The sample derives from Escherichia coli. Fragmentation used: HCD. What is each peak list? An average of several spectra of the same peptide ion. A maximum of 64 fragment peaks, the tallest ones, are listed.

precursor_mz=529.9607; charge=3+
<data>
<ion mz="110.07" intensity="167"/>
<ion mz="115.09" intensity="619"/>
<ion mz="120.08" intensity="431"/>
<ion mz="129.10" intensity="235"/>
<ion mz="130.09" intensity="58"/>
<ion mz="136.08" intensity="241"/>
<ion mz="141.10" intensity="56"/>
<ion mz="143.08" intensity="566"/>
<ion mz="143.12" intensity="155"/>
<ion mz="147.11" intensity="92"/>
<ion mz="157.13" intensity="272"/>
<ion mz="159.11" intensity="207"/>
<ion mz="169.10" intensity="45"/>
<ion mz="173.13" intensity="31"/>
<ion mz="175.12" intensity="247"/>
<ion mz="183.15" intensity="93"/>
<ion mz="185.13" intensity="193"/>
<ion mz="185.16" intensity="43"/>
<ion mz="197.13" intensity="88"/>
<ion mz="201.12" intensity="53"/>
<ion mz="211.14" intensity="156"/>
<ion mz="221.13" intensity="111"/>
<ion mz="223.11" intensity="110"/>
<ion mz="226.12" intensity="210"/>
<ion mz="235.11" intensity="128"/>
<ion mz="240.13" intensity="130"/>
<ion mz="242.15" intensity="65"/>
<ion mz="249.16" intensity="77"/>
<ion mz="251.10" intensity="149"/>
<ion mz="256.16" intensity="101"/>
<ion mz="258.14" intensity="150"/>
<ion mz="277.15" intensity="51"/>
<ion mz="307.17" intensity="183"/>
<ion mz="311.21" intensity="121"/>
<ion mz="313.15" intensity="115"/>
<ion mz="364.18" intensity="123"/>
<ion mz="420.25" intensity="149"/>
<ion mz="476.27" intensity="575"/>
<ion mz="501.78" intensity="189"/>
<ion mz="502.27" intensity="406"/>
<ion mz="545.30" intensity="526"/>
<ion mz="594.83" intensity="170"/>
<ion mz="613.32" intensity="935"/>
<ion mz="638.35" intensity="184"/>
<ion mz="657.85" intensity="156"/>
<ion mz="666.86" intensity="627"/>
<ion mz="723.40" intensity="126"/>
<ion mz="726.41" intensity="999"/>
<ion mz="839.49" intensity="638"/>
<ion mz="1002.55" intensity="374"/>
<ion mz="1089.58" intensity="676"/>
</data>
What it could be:
1. AALGSVSYIIHGLMR (confidence 0.99)
Mods: none
Calculated mass: 1586.8603 Da
Intensity explained: 78%
Protein: Lipid kinase YegS (yegS, P76407)
Residues: 157-171
Organism: Escherichia coli
Order not fixed by the main ion series: G12-M14
Peak annotations:
110.07: immonium H
115.09: a2
136.08: immonium Y
143.08: b2
157.13: internal-AL-CO
175.12: y1
185.13: internal-AL
223.11: internal-SY-CO
240.13: internal-LGS-H2O
242.15: internal-ALG
249.16: internal-YI-CO
251.10: internal-SY
256.16: b3
258.14: internal-LGS
277.15: internal-YI
307.17: y5^2
364.18: internal-SYI
420.25: y7^2
476.27: y4
501.78: y8^2
545.30: y9^2
594.83: y10^2
613.32: y5
638.35: y11^2
657.85: y12-H2O^2
666.86: y12^2
723.40: y13^2
726.41: y6
839.49: y7
1002.55: y8
1089.58: y9